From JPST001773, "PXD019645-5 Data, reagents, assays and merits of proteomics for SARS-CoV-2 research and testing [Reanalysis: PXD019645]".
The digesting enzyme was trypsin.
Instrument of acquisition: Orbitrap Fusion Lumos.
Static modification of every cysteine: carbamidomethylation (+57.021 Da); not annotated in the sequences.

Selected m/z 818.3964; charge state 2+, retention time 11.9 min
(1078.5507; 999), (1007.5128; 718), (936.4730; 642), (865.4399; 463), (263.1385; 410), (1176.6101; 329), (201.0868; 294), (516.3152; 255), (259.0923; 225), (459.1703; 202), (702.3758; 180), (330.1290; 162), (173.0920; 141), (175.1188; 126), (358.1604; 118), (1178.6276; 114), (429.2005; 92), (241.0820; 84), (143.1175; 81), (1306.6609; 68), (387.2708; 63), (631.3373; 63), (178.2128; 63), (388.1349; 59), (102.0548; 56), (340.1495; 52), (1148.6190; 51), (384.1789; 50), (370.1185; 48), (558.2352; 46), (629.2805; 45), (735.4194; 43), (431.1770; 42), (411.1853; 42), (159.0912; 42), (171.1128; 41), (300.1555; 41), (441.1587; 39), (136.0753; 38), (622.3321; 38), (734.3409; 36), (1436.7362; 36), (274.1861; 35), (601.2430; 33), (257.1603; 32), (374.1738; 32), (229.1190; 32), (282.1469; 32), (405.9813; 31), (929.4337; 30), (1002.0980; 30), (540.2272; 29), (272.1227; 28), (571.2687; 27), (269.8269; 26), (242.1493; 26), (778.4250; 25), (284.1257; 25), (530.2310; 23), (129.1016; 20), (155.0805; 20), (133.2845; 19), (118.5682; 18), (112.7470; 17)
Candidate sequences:
1. AEEEVAAAYADELVR	very high
Mods: none
Chemical formula: C70H110N18O27
Error: -0.3 ppm
Bonds covered: 13 of 14
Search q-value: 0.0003
Matched peaks:
1078.5507 y10
1007.5128 y9
936.4730 y8
865.4399 y7
201.0868 b2
516.3152 y4
259.0923 int(EE)
459.1703 b4
702.3758 y6
330.1290 b3
173.0920 a2
175.1188 y1
358.1604 int(EEV)
429.2005 int(EEVA)
241.0820 int(EE-H2O)
143.1175 int(VA-CO)
1306.6609 y12
387.2708 y3
631.3373 y5
388.1349 int(EEE)
102.0548 immonium E
340.1495 int(EEV-H2O)
558.2352 b5
629.2805 b6
431.1770 a4
171.1128 int(VA)
300.1555 int(EVA)
441.1587 b4-H2O
136.0753 immonium Y
274.1861 y2
257.1603 y2-NH3
229.1190 int(EV)
282.1469 int(EVA-H2O)
540.2272 b5-H2O
242.1493 int(VAA)